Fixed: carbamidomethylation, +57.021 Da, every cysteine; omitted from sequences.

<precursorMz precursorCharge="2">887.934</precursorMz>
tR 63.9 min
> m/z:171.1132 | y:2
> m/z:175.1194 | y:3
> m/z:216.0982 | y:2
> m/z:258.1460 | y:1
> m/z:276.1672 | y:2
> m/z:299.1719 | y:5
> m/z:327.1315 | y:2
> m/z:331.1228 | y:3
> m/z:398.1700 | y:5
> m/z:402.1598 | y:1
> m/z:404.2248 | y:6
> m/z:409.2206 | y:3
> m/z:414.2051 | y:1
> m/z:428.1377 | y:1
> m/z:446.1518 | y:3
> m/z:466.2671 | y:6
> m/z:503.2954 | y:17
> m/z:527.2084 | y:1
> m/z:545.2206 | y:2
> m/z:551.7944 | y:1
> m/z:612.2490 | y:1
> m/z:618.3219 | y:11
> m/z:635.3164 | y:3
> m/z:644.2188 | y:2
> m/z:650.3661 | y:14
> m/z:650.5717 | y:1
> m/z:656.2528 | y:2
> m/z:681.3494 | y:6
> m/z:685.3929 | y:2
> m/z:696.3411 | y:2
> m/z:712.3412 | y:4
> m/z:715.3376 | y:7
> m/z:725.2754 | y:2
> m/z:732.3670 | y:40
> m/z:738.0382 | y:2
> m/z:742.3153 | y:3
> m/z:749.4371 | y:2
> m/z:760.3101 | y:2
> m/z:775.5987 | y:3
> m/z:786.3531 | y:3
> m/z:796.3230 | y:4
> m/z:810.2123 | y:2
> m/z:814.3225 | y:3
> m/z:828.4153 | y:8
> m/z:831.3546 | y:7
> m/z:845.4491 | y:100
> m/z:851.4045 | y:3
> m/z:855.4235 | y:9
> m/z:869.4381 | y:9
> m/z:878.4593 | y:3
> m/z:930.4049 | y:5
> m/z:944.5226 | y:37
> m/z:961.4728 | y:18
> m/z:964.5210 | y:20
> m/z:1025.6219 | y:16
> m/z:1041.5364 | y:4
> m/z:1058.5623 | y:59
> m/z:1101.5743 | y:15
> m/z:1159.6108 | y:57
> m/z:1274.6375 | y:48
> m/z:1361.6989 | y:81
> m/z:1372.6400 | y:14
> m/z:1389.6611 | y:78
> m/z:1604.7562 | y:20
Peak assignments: b2+ (171.1132), y1+ (175.1194), internal-SQ (216.0982), b3+ (258.1460), y2+ (276.1672), internal-ASQD (402.1598), y3+ (404.2248), internal-SQDD (446.1518), y4+ (503.2954), y5+ (618.3219), y6-NH3+ (715.3376), y6+ (732.3670), b8-NH3+ (814.3225), b8+ (831.3546), y7+ (845.4491), y8+ (944.5226), y9-NH3+ (1041.5364), y9+ (1058.5623), y10+ (1159.6108), y11+ (1274.6375), y12-NH3+ (1372.6400), y12+ (1389.6611), y14+ (1604.7562)
Proposed sequence: VASQDDTNVLNDVQTR, 0.99
Elemental formula: C71H119N23O30
Share of listed intensity explained: 65%
Protein match: RNA helicase (BN1205_037430, B9Q0C6)
Residues: 399-414
Observed mass: 1773.853 Da
Residues the ladder does not order: V1-A2

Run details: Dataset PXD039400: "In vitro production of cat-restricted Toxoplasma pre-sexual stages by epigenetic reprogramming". The study covers Homo sapiens and Toxoplasma gondii RH. Sample conditions: strain: RH AP2XII-1 mAID / AP2XI-2 mAID; material: infected human foreskin fibroblast cells; genotype: AP2XII-1 and AP2XI-2 conditional double knockdown (auxin-inducible degron); treatment: indole-3-acetic acid (AP2 depletion); time: 48 h; medium: DMEM with 10% fetal bovine serum. Proteins were proteolysed with trypsin. Measurements were performed with Q Exactive HF as the instrument.